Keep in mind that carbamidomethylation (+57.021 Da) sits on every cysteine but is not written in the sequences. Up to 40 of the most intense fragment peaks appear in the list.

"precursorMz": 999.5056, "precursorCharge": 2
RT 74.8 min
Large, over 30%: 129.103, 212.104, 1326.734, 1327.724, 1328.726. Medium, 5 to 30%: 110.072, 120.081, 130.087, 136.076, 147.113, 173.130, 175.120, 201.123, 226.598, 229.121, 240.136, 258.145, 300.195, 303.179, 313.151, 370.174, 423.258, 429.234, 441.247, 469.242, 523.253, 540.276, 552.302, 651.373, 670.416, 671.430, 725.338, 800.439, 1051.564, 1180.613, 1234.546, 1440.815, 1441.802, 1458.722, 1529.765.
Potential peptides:
  PNTGVAMFESAEIVEYLK | 0.99
Modified residues: none; Chemical formula: C90H140N20O29S; Calculated mass: 1996.9816 Da; Precursor mass error: +7.5 ppm; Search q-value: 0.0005; Cleavage: one end was not made by the enzyme
Annotated peaks: 120.081 [immonium F] | 129.103 [y1-H2O] | 130.087 [y1-NH3] | 136.076 [immonium Y] | 147.113 [y1] | 212.104 [b2] | 240.136 [internal TGV-H2O] | 258.145 [internal TGV] | 313.151 [b3] | 370.174 [b4] | 423.258 [y3] | 441.247 [a5] | 469.242 [b5] | 523.253 [b6-NH3] | 540.276 [b6] | 552.302 [y4] | 651.373 [y5] | 1051.564 [y9] | 1180.613 [y10] | 1234.546 [b12] | 1458.722 [y12] | 1529.765 [y13]

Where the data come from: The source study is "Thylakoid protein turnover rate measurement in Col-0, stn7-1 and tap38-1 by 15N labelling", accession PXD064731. The sample analysed here came from Arabidopsis thaliana. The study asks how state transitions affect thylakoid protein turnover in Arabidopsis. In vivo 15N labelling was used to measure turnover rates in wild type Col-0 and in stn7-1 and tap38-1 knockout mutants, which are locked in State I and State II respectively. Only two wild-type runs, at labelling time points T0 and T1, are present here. The sample: strain: Col-0; genotype: wild type; treatment: 15N metabolic labelling. The peptides come from proteins digested with trypsin. Recorded with HCD fragmentation (instrument: Orbitrap Exploris 240).